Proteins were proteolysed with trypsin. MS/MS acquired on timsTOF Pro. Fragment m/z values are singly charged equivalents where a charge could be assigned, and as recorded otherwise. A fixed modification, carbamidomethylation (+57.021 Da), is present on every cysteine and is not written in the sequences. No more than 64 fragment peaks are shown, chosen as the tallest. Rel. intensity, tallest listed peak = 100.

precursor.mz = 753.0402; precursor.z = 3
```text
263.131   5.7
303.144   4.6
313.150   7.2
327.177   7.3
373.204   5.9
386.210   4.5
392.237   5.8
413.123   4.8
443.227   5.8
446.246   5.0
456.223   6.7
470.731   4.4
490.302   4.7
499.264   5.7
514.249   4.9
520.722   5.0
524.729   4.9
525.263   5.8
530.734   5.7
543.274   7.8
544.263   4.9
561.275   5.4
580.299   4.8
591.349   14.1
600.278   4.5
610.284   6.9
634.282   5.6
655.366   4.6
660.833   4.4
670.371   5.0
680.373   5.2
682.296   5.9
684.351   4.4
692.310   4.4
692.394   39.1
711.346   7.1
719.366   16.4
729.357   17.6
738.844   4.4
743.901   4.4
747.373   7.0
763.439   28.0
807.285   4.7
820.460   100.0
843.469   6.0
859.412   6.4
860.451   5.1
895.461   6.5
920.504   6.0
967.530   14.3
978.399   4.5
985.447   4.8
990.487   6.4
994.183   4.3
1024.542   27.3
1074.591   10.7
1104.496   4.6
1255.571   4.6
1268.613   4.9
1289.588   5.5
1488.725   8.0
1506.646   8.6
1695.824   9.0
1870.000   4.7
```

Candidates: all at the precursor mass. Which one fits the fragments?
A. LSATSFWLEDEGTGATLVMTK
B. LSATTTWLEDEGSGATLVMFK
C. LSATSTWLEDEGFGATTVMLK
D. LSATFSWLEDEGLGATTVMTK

It's C: LSATSTWLEDEGFGATTVMLK.

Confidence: 99%
Fragment matches: 373.20 b4+, 490.30 y4+, 543.27 b6-H2O+, 591.35 y5+, 692.39 y6+, 719.37 a7+, 729.36 b7-H2O+, 747.37 b7+, 763.44 y7+, 820.46 y8+, 860.45 b8+, 967.53 y9+, 1024.54 y10+, 1268.61 y12+